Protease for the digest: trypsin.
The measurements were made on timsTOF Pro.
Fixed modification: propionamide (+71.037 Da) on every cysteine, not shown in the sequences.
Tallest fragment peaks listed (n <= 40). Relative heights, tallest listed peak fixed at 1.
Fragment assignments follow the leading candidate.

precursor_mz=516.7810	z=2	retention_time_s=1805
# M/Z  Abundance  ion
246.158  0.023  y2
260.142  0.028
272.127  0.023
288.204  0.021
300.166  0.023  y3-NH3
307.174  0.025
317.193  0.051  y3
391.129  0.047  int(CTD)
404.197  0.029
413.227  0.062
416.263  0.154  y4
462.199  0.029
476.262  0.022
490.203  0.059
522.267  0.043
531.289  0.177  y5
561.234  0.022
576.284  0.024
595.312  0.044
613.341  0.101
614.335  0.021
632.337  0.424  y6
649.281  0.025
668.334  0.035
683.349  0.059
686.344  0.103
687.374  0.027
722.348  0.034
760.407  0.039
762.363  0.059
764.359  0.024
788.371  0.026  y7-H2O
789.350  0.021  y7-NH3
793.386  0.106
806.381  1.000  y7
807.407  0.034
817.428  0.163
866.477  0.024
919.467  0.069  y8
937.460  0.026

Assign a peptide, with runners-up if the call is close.
1) LICTDVAAR, high, 95%

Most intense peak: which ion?
The peak at m/z 806.381 is the ion y7, which here means the last 7 residues (CTDVAAR), charge 1+.

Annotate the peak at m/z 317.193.
The ion observed at m/z 317.193 is y3. It represents the last 3 residues (AAR), charge 1+.